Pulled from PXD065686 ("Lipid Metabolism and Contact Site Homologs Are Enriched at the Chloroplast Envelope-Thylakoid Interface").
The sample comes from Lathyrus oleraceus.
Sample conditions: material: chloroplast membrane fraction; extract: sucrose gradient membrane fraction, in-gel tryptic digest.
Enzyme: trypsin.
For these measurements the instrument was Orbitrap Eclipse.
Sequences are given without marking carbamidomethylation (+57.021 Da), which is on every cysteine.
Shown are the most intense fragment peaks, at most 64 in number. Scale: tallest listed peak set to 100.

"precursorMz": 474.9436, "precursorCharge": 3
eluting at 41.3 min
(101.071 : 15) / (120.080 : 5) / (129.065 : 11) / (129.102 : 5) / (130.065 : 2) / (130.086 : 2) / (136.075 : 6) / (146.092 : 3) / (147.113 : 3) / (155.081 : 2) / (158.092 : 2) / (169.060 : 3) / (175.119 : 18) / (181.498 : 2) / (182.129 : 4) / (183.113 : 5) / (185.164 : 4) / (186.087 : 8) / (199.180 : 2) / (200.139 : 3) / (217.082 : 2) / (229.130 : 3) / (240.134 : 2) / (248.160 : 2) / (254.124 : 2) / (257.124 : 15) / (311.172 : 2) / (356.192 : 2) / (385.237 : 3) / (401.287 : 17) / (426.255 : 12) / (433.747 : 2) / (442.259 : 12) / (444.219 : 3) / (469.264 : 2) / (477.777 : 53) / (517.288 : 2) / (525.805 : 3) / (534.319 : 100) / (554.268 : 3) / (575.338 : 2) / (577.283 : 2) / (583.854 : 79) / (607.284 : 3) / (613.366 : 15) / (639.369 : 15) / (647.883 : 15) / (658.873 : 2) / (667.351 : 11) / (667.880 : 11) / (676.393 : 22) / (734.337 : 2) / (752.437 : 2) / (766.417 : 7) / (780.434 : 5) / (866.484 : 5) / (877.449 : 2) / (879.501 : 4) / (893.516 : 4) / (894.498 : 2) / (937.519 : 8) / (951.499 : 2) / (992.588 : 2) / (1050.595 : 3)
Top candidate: AGQVLANRPDIIR, probability 0.99
Mods: none
Molecular formula: C61H107N21O18
Mass error: -0.9 ppm
Explained intensity: 77%
Bond coverage: 10 of 12
Source protein: Protein ACTIVITY OF BC1 COMPLEX KINASE 1 (KIW84_060889, A0A9D4W2N7)
Residues: 150-162
Taxon: Pisum sativum
Order not fixed by the main ion series: P9-D10
Fragment matches: y1+ = 175.119, y3+ = 401.287, y5+ = 613.366, y6++ = 385.237, y7++ = 442.259, y8++ = 477.777, y9++ = 534.319, y10++ = 583.854, y11++ = 647.883, y12++ = 676.393, b2+ = 129.065, b3+ = 257.124, b4+ = 356.192, y1-NH3+ = 158.092, y6-NH3+ = 752.437, y7-NH3+ = 866.484, y7-NH3++ = 433.747, y8-NH3+ = 937.519, y9-NH3+ = 1050.595, y9-NH3++ = 525.805, y10-NH3++ = 575.338, y11-NH3++ = 639.369, y12-NH3++ = 667.880, a2+ = 101.071, a3+ = 229.130, prec-NH3+++ = 469.264, GQ internal = 186.087